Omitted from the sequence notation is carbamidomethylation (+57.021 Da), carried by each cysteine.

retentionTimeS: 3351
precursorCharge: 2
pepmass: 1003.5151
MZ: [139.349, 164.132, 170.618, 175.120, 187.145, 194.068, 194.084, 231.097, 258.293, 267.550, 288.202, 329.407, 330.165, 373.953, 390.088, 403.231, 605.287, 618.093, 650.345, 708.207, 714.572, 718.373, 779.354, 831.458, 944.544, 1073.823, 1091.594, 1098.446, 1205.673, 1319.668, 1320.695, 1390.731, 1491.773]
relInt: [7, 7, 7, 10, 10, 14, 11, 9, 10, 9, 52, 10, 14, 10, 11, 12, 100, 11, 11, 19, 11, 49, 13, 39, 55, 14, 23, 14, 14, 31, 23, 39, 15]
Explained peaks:
175.120: y1
187.145: a2
288.202: y2
330.165: b3
403.231: y3
605.287: y5
718.373: y6
831.458: y7
944.544: y8
1091.594: y9
1205.673: y10
1390.731: y12
1491.773: y13
Sequences that fit:
1. TLDANTANNFLLISDDLR [confident, 99%]
Intensity explained: 63%; Bonds covered: 12 of 17; Protein: Ret finger protein-like 2 (RFPL2, O75678); Location: 189-206; Protein's organism: Homo sapiens; Residues the ladder does not order: T1-D3, A4-N5, A7-N8, S14-D15

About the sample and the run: Biological source: Homo sapiens. Frag. method: HCD.